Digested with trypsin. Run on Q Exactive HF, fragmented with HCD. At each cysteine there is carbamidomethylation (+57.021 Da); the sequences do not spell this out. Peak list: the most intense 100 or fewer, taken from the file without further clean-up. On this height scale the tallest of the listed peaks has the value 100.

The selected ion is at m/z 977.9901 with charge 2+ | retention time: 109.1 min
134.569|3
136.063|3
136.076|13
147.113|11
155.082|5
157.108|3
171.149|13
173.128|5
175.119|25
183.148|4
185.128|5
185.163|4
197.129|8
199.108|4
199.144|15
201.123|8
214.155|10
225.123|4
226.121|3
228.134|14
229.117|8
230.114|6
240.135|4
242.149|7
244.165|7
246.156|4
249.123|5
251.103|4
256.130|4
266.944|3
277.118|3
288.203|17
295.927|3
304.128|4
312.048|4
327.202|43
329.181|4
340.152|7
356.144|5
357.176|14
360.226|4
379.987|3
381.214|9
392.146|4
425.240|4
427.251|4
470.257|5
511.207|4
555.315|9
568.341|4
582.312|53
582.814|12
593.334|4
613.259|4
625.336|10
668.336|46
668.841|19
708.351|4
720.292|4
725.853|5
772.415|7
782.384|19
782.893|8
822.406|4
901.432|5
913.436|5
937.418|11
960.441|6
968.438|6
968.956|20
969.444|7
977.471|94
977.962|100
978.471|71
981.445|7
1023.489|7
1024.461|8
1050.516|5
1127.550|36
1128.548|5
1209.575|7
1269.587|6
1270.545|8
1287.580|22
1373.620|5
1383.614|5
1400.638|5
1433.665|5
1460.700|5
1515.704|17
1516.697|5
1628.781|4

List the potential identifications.
- VVQIDICPEEFHQNVK: 0.99

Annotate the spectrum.
147.113,y1
171.149,a2
199.144,b2
327.202,b3
356.144,internal PEE
357.176,internal QID
360.226,y3
555.315,b5
625.336,y5
772.415,y6
1127.550,y9
1128.548,y9+i
1269.587,y10-H2O
1270.545,y10-NH3
1287.580,y10
1383.614,y11-NH3
1515.704,y12
1516.697,y12+i
1628.781,y13

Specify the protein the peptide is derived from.
2-hydroxyacyl-CoA lyase (hacl-1, Q17474, Caenorhabditis elegans), residues 360 to 375.

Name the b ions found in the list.
b2, b3 and b5.

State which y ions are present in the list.
y1, y3, y5, y6, y9, y10, y12 and y13.

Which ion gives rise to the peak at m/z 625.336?
m/z 625.336 corresponds to y5, i.e. the last 5 residues (HQNVK), charge 1+.